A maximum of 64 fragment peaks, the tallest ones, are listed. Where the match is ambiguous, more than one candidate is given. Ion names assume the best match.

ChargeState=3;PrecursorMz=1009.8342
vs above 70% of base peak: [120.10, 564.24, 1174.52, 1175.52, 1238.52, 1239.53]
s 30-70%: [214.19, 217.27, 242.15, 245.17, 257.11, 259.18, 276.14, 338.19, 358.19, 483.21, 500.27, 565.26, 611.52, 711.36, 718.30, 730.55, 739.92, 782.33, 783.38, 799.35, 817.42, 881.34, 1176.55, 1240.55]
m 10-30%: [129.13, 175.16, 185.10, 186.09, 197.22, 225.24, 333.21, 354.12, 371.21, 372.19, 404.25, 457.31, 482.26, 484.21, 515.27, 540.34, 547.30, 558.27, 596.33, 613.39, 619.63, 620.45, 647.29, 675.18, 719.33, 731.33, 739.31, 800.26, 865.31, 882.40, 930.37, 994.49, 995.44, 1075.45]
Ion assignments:
| m/z | ion |
|---|---|
| 120.10 | F immonium |
| 175.16 | y1 |
| 186.09 | b3(2+) |
| 214.19 | a2 |
| 242.15 | b2 |
| 338.19 | y2 |
| 354.12 | b3-17 |
| 371.21 | b3 |
| 482.26 | b4-18 |
| 483.21 | b4-17 |
| 484.21 | b4-17 13C |
| 500.27 | b4 |
| 547.30 | y4-17 |
| 564.24 | y4 |
| 565.26 | y4 13C |
| 596.33 | b5-17 |
| 613.39 | b5 |
| 711.36 | y5 |
| 730.55 | b13-18(2+) |
| 739.31 | b13(2+) |
| 782.33 | y6 |
| 783.38 | y6 13C |
| 799.35 | b7 |
| 800.26 | b7 13C |
| 881.34 | y7 |
| 882.40 | y7 13C |
| 994.49 | y8 |
| 995.44 | y8 13C |
| 1238.52 | y10 |
Candidates, best first:
#1 QIEELGEFQFANAALQPFLVAM[Oxidation]PEYR (prob. 99%)
Theoretical neutral mass: 3026.4848 Da; Bonds covered: 14 of 25; Organism: Salmonella phage; Neutral mass: 3026.481 Da; Order taken from the database: Q1-I2, G6-E7, F8-A13, A14-Q16, P17-F18, P23-E24

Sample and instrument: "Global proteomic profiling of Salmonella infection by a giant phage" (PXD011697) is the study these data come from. Source organism: Salmonella phage SPN3US. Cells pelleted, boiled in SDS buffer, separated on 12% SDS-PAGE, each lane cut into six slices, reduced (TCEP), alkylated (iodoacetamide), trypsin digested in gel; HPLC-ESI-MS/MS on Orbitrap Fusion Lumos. Experimental condition: material: cells; medium: M9CA medium with glucose. Protease: trypsin. The peptides were measured on Orbitrap Fusion Lumos. Fragment masses are of low resolution, good to about 0.5 m/z.